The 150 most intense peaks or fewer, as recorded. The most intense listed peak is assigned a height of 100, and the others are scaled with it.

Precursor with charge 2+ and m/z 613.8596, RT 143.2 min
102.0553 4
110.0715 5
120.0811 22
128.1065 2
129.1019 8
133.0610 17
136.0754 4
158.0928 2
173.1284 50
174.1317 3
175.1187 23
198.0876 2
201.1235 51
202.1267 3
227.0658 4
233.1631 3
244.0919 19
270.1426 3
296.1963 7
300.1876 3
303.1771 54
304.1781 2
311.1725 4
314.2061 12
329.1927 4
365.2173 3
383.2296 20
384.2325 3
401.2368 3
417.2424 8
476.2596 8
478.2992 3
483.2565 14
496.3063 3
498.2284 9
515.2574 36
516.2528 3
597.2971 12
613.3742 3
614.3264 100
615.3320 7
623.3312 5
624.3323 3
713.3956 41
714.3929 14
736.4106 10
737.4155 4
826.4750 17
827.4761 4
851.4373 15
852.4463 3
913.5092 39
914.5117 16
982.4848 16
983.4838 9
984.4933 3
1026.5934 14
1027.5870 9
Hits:
1) SILSLVVPDQR | 99%
Modifications: none; Share of listed intensity explained: 60%; Bond coverage: 7 of 10; Observed mass: 1225.705 Da
Annotation: 158.09 y1-17 | 173.13 a2 | 174.13 a2 isotope | 175.12 y1 | 201.12 b2 | 202.13 b2 isotope | 244.09 internal DQ | 296.20 b3-18 | 303.18 y2 | 304.18 y2 isotope | 314.21 b3 | 383.23 b4-18 | 384.23 b4-18 isotope | 401.24 b4 | 496.31 b5-18 | 498.23 y4-17 | 515.26 y4 | 597.30 y5-17 | 713.40 y6 | 714.39 y6 isotope | 826.48 y7 | 827.48 y7 isotope | 913.51 y8 | 914.51 y8 isotope | 1026.59 y9

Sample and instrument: The proteins were cleaved with trypsin. Recorded on Q Exactive.